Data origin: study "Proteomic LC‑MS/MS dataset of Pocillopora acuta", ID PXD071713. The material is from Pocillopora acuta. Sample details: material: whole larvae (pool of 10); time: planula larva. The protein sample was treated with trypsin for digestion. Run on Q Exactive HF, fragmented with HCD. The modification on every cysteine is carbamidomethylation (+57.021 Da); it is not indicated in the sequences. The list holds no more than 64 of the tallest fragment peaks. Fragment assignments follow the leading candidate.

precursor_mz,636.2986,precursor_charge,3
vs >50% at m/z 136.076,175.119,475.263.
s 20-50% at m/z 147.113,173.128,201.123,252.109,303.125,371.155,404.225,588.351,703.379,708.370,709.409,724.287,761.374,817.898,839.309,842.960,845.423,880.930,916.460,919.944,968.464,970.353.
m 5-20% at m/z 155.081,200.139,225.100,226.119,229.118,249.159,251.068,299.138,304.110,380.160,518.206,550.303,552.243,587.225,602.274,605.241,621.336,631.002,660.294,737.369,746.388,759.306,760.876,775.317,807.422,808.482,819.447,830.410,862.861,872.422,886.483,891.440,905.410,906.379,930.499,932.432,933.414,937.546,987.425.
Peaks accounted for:
175.119: y_1
552.243: y_4
660.294: y_6-CH4SO
709.409: b_7
724.287: y_6
775.317: y_14-NH3++
808.482: b_8
839.309: y_7
937.546: b_9
970.353: y_8
Ranked matches:
  IKVDGPVVEMDGDEM[Oxidation]TR (90%)
Modifications: oxidation on M15 | Theoretical neutral mass: 1905.8812 Da | Precursor error: -3.8 ppm | Residues the ladder does not order: I1-V7, G12-D13, E14-T16
Probable second peptide in the scan: HNHESPGFNGDRFDNLDLATQR (4+, m/z 635.80): b_2 252.109, b_4 518.206, b_5 605.241, b_7 759.306, b_8 906.379, y_8 930.499